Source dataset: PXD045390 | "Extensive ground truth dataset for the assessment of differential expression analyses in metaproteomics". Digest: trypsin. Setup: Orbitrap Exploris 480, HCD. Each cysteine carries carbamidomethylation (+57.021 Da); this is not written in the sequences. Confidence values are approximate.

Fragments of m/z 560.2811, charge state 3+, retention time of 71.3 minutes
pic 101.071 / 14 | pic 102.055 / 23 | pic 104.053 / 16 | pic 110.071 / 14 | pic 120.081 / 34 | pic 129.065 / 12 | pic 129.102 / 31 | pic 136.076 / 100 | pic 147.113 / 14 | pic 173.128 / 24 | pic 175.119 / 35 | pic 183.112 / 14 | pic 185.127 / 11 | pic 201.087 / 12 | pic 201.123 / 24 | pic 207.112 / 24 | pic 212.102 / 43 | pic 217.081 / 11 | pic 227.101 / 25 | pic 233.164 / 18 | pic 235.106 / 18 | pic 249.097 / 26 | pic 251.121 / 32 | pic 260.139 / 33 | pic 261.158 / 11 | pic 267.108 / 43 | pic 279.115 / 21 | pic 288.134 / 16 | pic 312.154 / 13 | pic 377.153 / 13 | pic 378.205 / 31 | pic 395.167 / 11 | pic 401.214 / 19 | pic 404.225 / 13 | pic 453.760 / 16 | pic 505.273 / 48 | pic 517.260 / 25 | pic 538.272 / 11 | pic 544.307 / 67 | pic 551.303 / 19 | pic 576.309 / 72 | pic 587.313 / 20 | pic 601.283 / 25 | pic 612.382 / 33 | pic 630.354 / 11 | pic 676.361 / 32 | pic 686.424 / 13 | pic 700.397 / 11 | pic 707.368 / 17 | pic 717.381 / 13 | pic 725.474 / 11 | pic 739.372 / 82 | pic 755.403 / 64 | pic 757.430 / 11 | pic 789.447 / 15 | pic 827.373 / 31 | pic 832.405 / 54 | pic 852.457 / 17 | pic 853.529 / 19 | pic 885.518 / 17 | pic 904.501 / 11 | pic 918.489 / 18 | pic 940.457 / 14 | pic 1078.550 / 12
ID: LSAEAEPEIYATTQR
Estimated probability: 99%
Monoisotopic mass: 1677.8210 Da; Error: +0.3 ppm; Bonds covered: 8 of 14; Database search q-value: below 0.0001; Neutral mass: 1677.821 Da; Stretches of unproven order: L1-S2, A3-E6, P7-E8, T13-Q14
Ions assigned: imm Q at 101.071 | imm E at 102.055 | imm Y at 136.076 | a2+ at 173.128 | y1+ at 175.119 | b2-H2O+ at 183.112 | b2+ at 201.123 | y3+ at 404.225 | y4+ at 505.273 | y5+ at 576.309 | b6+ at 601.283 | y6+ at 739.372 | b8+ at 827.373 | y7+ at 852.457 | b9+ at 940.457 | y9+ at 1078.550